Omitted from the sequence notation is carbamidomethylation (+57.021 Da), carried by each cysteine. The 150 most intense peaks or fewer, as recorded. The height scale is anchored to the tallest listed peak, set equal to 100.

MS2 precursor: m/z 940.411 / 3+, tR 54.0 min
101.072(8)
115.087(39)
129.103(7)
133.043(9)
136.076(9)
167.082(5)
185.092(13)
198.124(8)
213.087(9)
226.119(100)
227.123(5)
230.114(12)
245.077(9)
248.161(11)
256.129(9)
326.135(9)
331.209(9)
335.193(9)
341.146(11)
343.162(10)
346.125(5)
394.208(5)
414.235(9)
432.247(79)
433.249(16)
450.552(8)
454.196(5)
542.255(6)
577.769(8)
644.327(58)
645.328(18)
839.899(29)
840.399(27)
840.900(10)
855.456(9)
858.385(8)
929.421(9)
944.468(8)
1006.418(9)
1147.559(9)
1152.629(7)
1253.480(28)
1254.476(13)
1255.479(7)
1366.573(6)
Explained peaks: y2 +TK = 248.161 | y3 +S = 335.193 | y4 +P = 432.247 | y6 +PD = 644.327 | y9 +CSD = 1006.418 | y11 +SC = 1253.480 | y12 +L = 1366.573 | b3 +(+42.01)-ADP = 326.135 | b4 +Q = 454.196 | y1-H2O = 129.103 | y4-H2O = 414.235 | int PAS = 256.129 | int DPQ = 341.146 | int PASS = 343.162 | int TDE = 346.125 | int PQPA = 394.208 | Imm-Q = 101.072 | Imm-C(cam) = 133.043 | y4 13C = 433.249 | y6 13C = 645.328 | y11 13C = 1254.476 | y11 13C2 = 1255.479
Interpretation: (+42.01)-ADPQPASSGLTDEAALSCCSDPDPSTK
Confidence in the match: probable, 90%
PTMs: acetylation on the N-terminus
Formula: C113H179N31O49S2
Backbone bonds with an ion: 9 of 26
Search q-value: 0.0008
Organism: Equus caballus
Observed mass: 2818.211 Da

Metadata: This one is from Equus caballus. Recorded for this sample: material: synovial fluid; extract: ProteoMiner depleted. Proteins were cut into peptides with trypsin. What were the spectra measured on? Q Exactive.